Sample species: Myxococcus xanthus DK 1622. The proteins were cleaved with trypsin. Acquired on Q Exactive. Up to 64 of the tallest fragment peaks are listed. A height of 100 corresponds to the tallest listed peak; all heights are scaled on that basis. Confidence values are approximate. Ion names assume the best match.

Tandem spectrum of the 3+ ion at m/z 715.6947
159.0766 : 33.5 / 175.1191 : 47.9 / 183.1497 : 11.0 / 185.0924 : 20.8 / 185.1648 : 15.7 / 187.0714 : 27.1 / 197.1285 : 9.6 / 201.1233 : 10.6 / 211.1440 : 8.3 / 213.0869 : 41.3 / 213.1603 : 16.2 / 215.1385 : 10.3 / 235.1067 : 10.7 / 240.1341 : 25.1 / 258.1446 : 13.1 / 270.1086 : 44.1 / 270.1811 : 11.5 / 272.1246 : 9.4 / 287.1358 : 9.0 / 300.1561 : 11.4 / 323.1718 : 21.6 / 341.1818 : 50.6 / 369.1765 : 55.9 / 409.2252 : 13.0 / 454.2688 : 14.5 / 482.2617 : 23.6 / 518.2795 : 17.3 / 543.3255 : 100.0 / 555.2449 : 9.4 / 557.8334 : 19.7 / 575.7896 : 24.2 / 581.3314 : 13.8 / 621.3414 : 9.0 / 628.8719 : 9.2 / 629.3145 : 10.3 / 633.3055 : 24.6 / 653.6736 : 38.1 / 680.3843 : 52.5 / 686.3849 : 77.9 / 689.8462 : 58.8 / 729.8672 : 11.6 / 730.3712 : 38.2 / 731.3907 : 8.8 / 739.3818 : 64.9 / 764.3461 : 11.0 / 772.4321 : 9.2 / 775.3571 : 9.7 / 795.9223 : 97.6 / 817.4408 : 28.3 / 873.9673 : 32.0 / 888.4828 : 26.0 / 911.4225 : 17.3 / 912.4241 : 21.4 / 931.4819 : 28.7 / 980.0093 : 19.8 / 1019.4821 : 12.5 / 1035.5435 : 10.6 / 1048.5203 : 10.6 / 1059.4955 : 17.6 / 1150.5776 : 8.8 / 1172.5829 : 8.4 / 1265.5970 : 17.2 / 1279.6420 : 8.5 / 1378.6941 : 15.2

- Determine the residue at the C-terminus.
  Arginine, symbol R.

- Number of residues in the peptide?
  Its length is 20 residues.

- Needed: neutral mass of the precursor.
  The neutral mass is 2144.062 Da, from (m/z − 1.00728) × 3.

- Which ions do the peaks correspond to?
  175.12 (y(1)) | 543.33 (y(5)) | 680.38 (y(6)) | 817.44 (y(7)) | 409.23 (y(7) 2+) | 888.48 (y(8)) | 1035.54 (y(9)) | 518.28 (y(9) 2+) | 1150.58 (y(10)) | 575.79 (y(10) 2+) | 1265.60 (y(11)) | 633.31 (y(11) 2+) | 1378.69 (y(12)) | 689.85 (y(12) 2+) | 739.38 (y(13) 2+) | 795.92 (y(14) 2+) | 873.97 (y(16) 2+) | 931.48 (y(17) 2+) | 980.01 (y(18) 2+) | 653.67 (y(18) 3+) | 187.07 (b(2)) | 555.24 (b(6)) | 730.37 (y(13)-H2O 2+) | 159.08 (a(2)) | 185.09 (int. PD-CO) | 185.16 (int. VL-CO) | 213.09 (int. PD) | 213.16 (int. VL) | 270.11 (int. PDG) | 270.18 (int. GVL) | 272.12 (int. DGV) | 369.18 (int. PDGV) | 482.26 (int. PDGVL) | 581.33 (int. PDGVLV)

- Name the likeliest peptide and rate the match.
  - GEPDGVLVIDDFAHHPTAVR: 99%